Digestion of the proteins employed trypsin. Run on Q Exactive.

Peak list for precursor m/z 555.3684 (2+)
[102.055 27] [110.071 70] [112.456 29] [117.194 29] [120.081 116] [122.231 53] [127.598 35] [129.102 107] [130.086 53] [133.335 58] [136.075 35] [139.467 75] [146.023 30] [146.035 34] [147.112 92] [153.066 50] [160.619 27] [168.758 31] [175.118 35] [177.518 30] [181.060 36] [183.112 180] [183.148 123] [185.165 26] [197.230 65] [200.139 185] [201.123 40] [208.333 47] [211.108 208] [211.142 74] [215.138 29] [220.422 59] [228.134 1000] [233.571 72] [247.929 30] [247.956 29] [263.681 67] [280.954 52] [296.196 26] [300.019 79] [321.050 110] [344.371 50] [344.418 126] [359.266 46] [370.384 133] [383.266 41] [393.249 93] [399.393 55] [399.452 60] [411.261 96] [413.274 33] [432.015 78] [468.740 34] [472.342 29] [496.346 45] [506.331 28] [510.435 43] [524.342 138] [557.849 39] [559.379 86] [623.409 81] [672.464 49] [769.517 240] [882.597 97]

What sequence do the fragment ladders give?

The neutral mass of the precursor (m/z 555.3684, 2+) is 1108.722 Da.

The y ions, taken from the C-terminus, build up from water plus a proton (19.018):
y1 147.112: +128.094 = K
y3 359.266: +212.154 = a gap that may be L/I + V (this step gives no order)
y4 472.342: +113.076 = L/I
y5 559.379: +87.037 = S
y6 672.464: +113.085 = L/I
y7 769.517: +97.053 = P
y8 882.597: +113.080 = L/I
Final y -> MH+: 227.13 = a gap that may be A + R, or L/I + N, or Q + V (this step gives no order)

Putting the steps together: <gap 227.13>LPLSL<gap 212.154>K. This is not a full sequence. L = Leu or Ile.

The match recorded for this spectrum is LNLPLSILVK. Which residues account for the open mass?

The gap of 227.13 is LN, calculated 227.127.
The gap of 212.154 is LV, calculated 212.152.
Calculated mass 1108.722 Da; observed 1108.722 Da.

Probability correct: 0.99
Peak identities: y1+ 147.112, y3+ 359.266, y4+ 472.342, y5+ 559.379, y6+ 672.464, y7+ 769.517, y8+ 882.597, b2+ 228.134, y1-H2O+ 129.102, y1-NH3+ 130.086, b2-NH3+ 211.108, a2+ 200.139, internal LPLS 411.261, internal SILV 413.274, internal PLSIL 524.342, internal PLSILV 623.409